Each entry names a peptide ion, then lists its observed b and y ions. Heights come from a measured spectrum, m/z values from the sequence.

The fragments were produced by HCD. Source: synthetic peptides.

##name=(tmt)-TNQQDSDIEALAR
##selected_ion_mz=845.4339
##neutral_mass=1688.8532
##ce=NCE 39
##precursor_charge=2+
175.119 [999] "y1", 672.404 [869] "y6", 1018.464 [659] "b7"
430.277 [569] "y4", 874.463 [549] "y8", 816.405 [340] "b5"
331.218 [300] "b1", 445.261 [300] "b2", 573.319 [250] "b3"
1260.591 [170] "b9", 701.378 [160] "b4", 1331.628 [160] "b10"
989.490 [120] "y9", 246.156 [110] "y2", 1359.650 [110] "y12"
359.240 [100] "y3", 559.320 [100] "y5", 1245.607 [100] "y11"
1515.749 [100] "b12", 1131.548 [80] "b8", 1117.548 [60] "y10"
787.431 [50] "y7", 903.437 [50] "b6", 1444.712 [30] "b11"

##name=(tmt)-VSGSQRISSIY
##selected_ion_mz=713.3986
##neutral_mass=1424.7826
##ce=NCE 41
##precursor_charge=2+
1097.559 [999] "y10", 560.324 [782] "b4", 329.239 [622] "b1"
688.383 [594] "b5", 473.292 [376] "b3", 422.746 [348] "b6++"
1010.527 [319] "y9", 416.271 [304] "b2", 566.320 [304] "b9++"
182.081 [145] "y1", 295.165 [116] "y2", 622.862 [116] "b10++"
866.473 [116] "y7", 738.414 [101] "y6", 522.804 [87] "b8++"
953.505 [87] "y8"

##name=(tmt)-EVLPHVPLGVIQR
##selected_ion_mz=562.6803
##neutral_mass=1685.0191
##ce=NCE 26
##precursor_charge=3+
403.242 [999] "b5++", 782.488 [889] "y7", 452.776 [400] "b6++"
391.748 [210] "y7++", 571.365 [150] "b3", 572.352 [90] "y5"
904.545 [80] "b6", 805.477 [70] "b5", 668.418 [60] "b4"
881.557 [50] "y8", 441.282 [30] "y8++", 685.436 [30] "y6"
458.281 [20] "b2", 557.845 [20] "b8++", 558.338 [20] "y10++"
175.119 [10] "y1", 416.262 [10] "y3", 586.355 [10] "b9++"

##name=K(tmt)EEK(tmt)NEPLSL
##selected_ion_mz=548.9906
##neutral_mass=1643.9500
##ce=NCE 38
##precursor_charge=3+
608.851 [999] "b6++", 487.308 [370] "b2", 544.329 [330] "b5++"
219.134 [300] "y2", 657.377 [230] "b7++", 713.919 [210] "b8++"
132.102 [150] "y1", 429.271 [90] "y4", 616.350 [50] "b3"
757.435 [30] "b9++", 244.158 [10] "b2++", 332.218 [10] "y3"

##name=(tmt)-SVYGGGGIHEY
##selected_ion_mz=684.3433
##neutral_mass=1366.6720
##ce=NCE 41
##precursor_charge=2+
807.420 [999] "b7", 416.271 [250] "b2", 750.398 [250] "b6"
920.504 [210] "b8", 317.202 [190] "b1", 579.334 [170] "b3"
636.355 [100] "b4", 693.377 [90] "b5", 448.183 [80] "y3"
182.081 [40] "y1", 529.285 [10] "b9++"

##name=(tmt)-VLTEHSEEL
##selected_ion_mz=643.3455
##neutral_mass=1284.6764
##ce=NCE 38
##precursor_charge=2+
672.413 [999] "b4", 405.240 [589] "b5++", 448.756 [470] "b6++"
513.277 [220] "b7++", 577.798 [200] "b8++", 543.370 [180] "b3"
329.239 [130] "b1", 809.472 [120] "b5", 442.323 [110] "b2"
132.102 [40] "y1", 614.278 [30] "y5", 896.504 [30] "b6"
261.145 [20] "y2", 1025.547 [10] "b7"

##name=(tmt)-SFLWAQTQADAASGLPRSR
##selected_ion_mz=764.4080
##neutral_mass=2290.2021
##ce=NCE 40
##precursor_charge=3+
577.355 [999] "b3", 763.434 [739] "b4", 834.471 [579] "b5"
457.762 [509] "y9++", 464.271 [450] "b2", 175.119 [390] "y1"
962.530 [270] "b6", 317.202 [260] "b1", 914.517 [220] "y9"
772.442 [130] "y7", 262.151 [110] "y2", 1063.577 [110] "b7"
258.156 [100] "y4++", 515.305 [100] "y4", 1100.581 [100] "y11"
1029.544 [80] "y10", 422.243 [70] "y8++", 685.410 [70] "y6"
665.347 [60] "y13++", 843.480 [60] "y8", 857.935 [60] "y16++"
386.725 [50] "y7++", 1059.052 [50] "b18++", 418.252 [30] "y3"
614.823 [30] "y12++", 1329.687 [30] "y13", 550.794 [20] "y11++"

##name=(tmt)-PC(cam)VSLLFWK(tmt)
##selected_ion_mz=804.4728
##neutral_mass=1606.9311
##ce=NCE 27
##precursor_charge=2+
376.276 [999] "y1", 709.423 [859] "y3", 899.522 [819] "b6"
562.355 [809] "y2", 586.322 [789] "b3", 786.438 [739] "b5"
822.508 [519] "y4", 1046.591 [450] "b7", 1022.624 [440] "y6"
487.254 [410] "b2", 673.354 [320] "b4", 935.592 [190] "y5"
1232.670 [180] "b8", 1121.692 [90] "y7", 1281.723 [90] "y8"

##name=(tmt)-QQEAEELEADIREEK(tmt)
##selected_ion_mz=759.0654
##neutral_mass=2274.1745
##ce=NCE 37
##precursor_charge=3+
452.277 [999] "y5++", 1372.643 [169] "b10", 944.452 [108] "b6"
358.229 [92] "b1", 545.309 [92] "y7++", 959.484 [92] "y14++"
615.330 [77] "b3", 634.361 [77] "y3", 815.410 [77] "b5"
666.372 [61] "y9++", 830.933 [61] "y12++", 376.276 [46] "y1"
486.287 [46] "b2", 505.318 [46] "y2", 686.367 [46] "b4"
903.546 [46] "y5", 1057.536 [46] "b7", 1186.579 [46] "b8"
730.893 [31] "y10++", 895.454 [31] "y13++", 950.460 [31] "b14++"
395.735 [15] "y4++", 821.418 [15] "b12++", 1257.616 [15] "b9"

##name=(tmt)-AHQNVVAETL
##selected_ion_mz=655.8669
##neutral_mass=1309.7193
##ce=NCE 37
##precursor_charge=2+
390.222 [999] "b5++", 439.756 [215] "b6++", 233.150 [169] "y2"
438.266 [169] "b2", 680.368 [154] "b4", 779.436 [138] "b5"
566.325 [108] "b3", 475.274 [92] "b7++", 878.505 [92] "b6"
132.102 [77] "y1", 301.207 [46] "b1", 949.542 [46] "b7"
539.796 [15] "b8++", 1078.584 [15] "b8"

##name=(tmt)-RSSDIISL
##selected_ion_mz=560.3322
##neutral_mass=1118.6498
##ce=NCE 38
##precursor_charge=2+
338.185 [999] "b4++", 560.329 [490] "y5", 394.727 [270] "b5++"
675.362 [270] "b4", 451.269 [200] "b6++", 788.446 [200] "b5"
219.134 [180] "y2", 494.785 [110] "b7++", 132.102 [80] "y1"
901.530 [60] "b6", 386.271 [10] "b1", 988.562 [10] "b7"

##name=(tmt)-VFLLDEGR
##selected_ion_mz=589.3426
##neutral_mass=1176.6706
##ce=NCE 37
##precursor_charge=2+
361.183 [999] "y3", 817.502 [689] "b5", 232.140 [569] "y2"
329.239 [400] "b1", 476.307 [370] "b2", 849.446 [350] "y7"
175.119 [260] "y1", 702.475 [140] "b4", 946.545 [130] "b6"
702.378 [70] "y6", 476.210 [60] "y4"